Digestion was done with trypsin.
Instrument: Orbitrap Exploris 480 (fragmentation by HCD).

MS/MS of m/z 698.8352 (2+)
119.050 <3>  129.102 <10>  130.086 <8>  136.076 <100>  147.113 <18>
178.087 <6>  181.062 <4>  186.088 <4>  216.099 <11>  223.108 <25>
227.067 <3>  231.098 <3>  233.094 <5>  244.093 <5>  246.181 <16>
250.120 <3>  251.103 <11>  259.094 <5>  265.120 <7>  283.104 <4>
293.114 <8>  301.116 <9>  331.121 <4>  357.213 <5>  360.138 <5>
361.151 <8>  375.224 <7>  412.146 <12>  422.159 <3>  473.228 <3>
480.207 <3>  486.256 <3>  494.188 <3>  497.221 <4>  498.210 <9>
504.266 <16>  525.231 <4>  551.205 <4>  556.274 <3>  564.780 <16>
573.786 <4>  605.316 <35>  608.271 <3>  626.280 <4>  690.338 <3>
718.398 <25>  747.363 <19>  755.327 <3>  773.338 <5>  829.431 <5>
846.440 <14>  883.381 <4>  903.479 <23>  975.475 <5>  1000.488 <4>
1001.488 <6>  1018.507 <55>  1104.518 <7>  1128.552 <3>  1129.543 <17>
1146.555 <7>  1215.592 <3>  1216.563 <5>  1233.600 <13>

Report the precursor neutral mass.
1395.656 Da, calculated as (m/z − 1.00728) × 2.

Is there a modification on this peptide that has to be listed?
Yes. Mods: deamidation on N4.

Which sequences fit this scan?
YSQN[+0.9840]GQLTEEVK - 99%

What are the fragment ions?
136.076 -> imm Y; 1018.507 -> y_9; 605.316 -> y_5; 223.108 -> a_2; 718.398 -> y_6; 903.479 -> y_8; 147.113 -> y_1; 1129.543 -> y_10-NH3; 564.780 -> y_10-H2O^2; 246.181 -> y_2; 504.266 -> y_4; 1233.600 -> y_11; 251.103 -> b_2; 216.099 -> int SQ; 129.102 -> y_1-H2O; 301.116 -> int QN[+0.9840]G; 361.151 -> b_3-H2O; 130.086 -> y_1-NH3; 375.224 -> y_3; 1146.555 -> y_10; 1001.488 -> y_9-NH3; 357.213 -> y_3-H2O; 233.094 -> b_2-H2O; 829.431 -> y_7-NH3; 1216.563 -> y_11-NH3; 360.138 -> int TEE; 259.094 -> int EE; 244.093 -> int QN[+0.9840]; 1000.488 -> y_9-H2O; 186.088 -> int GQ; 573.786 -> y_10^2; 551.205 -> b_5; 1215.592 -> y_11-H2O; 494.188 -> b_4; 473.228 -> int LTEE; 1128.552 -> y_10-H2O; 231.098 -> int TE; 486.256 -> y_4-H2O

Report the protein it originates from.
Si:ch211-137i24.10 (tm4sf21a, A2BEN8), residues 37 to 48.

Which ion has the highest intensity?
The identity of the m/z 136.076 peak is imm Y: the immonium ion of tyrosine.

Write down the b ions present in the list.
b2, b4 and b5.

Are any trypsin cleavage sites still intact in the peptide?
Missed sites: 0.